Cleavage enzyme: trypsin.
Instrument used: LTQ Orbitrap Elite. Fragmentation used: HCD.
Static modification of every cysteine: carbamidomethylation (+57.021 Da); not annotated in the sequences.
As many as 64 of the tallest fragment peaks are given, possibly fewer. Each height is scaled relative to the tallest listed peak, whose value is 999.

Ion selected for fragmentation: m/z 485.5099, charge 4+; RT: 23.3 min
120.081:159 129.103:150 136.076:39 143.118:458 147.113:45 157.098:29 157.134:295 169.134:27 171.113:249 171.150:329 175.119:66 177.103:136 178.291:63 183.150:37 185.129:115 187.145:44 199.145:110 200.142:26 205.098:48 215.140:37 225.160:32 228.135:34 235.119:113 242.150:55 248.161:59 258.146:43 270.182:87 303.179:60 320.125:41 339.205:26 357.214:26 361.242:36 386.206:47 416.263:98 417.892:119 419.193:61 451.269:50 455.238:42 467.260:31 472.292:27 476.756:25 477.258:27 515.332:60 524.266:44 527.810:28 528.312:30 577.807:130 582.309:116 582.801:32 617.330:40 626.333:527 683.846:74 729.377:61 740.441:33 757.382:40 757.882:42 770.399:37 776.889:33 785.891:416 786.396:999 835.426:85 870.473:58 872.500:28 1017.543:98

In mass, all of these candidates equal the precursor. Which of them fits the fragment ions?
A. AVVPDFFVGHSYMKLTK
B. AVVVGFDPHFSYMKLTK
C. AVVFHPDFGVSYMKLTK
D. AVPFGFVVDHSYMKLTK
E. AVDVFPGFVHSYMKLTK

Candidate B. Looking at matched b and y ions, we get 9 for A, 15 for B, 7 for C, 5 for D and 5 for E.

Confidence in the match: secure, 99%
Peak identities:
  120.081 imm. F
  129.103 y1-H2O
  136.076 imm. Y
  143.118 a2
  147.113 y1
  157.098 internal VG
  171.113 b2
  171.150 internal VV-CO
  177.103 internal GF-CO
  187.145 internal LT-CO
  199.145 internal VV
  205.098 internal GF
  215.140 internal LT
  235.119 internal PH
  248.161 y2
  270.182 b3
  320.125 internal GFD
  361.242 y3
  417.892 y10^3
  419.193 internal VGFD
  524.266 y13^3
  577.807 y9^2
  617.330 y10-H2O^2
  626.333 y10^2
  683.846 y11^2
  757.382 y12^2
  757.882 y12^2 isotope
  776.889 y13-H2O^2
  785.891 y13^2
  835.426 y14^2
  870.473 y7
  1017.543 y8